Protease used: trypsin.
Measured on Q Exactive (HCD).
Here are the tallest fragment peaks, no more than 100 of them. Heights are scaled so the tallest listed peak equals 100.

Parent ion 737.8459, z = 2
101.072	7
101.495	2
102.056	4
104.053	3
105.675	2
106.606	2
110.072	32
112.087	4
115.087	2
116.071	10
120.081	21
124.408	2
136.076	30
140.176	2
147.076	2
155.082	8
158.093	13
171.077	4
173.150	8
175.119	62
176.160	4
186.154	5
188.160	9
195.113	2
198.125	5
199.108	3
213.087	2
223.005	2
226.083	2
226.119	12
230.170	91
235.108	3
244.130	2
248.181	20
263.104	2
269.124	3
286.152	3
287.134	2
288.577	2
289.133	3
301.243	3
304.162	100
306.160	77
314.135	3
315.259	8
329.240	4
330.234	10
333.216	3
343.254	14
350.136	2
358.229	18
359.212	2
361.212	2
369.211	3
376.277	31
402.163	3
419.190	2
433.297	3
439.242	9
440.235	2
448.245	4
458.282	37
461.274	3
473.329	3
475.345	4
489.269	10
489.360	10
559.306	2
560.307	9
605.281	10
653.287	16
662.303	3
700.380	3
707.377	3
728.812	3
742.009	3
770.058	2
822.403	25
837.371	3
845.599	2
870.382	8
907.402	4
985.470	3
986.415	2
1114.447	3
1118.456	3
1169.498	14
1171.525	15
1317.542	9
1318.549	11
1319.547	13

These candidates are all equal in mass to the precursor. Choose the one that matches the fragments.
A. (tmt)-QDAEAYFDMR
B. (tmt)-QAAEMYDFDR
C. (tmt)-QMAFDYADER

Best fit: C

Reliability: secure
Marked peaks:
175.119 → y1
304.162 → y2
419.190 → y3
653.287 → y5
986.415 → y8
358.229 → b1
489.269 → b2
560.307 → b3
707.377 → b4
822.403 → b5
985.470 → b6
1171.525 → b8
158.093 → y1-17
286.152 → y2-18
287.134 → y2-17
402.163 → y3-17
330.234 → a1
461.274 → a2
350.136 → int(DYA)
101.072 → Q immonium
102.056 → E immonium
104.053 → M immonium
112.087 → R-17 immonium
120.081 → F immonium
136.076 → Y immonium
230.170 → cleaved tag